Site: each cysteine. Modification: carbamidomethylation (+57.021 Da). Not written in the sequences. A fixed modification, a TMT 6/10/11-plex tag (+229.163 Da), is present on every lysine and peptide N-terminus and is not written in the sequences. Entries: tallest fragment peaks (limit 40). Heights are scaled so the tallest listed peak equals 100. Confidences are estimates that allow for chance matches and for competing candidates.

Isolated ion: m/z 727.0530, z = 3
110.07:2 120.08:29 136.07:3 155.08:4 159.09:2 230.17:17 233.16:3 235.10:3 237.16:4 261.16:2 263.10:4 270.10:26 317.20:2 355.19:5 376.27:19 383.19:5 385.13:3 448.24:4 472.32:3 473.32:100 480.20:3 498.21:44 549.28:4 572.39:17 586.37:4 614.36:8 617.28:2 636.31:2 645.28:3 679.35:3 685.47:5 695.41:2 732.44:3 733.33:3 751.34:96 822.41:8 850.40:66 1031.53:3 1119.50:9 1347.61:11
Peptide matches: {"SMTSDVPGDLDFLVPK": "very strong"}
Calculated mass: 2178.1648 Da; Intensity explained: 91%; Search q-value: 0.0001; Stretches of unproven order: P7-D9, L10-D11
Peak labels:
* 120.08 = immonium F
* 155.08 = int(PG)
* 230.17 = tag ion
* 233.16 = int(FL-CO)
* 235.10 = int(DF-CO)
* 237.16 = y2(2+)
* 261.16 = int(FL)
* 263.10 = int(DF)
* 270.10 = int(PGD)
* 317.20 = b1
* 376.27 = y1
* 383.19 = int(PGDL)
* 448.24 = b2
* 473.32 = y2
* 498.21 = int(PGDLD)
* 549.28 = b3
* 572.39 = y3
* 636.31 = b4
* 645.28 = int(PGDLDF)
* 685.47 = y4
* 733.33 = b5-H2O
* 751.34 = b5
* 822.41 = a6
* 850.40 = b6
* 1119.50 = b9
* 1347.61 = b11

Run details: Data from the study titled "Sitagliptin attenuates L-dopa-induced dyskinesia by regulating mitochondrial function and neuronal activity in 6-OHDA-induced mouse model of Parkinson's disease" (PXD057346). This sample is of Mus musculus origin. Sample conditions: run type: fraction series; material: striatum; mixed conditions: vehicle + L-dopa and sitagliptin + L-dopa; fraction: fraction 01. Protease for the digest: trypsin. The peptide ions were fragmented by HCD; the mass spectrometer was Orbitrap Exploris 240.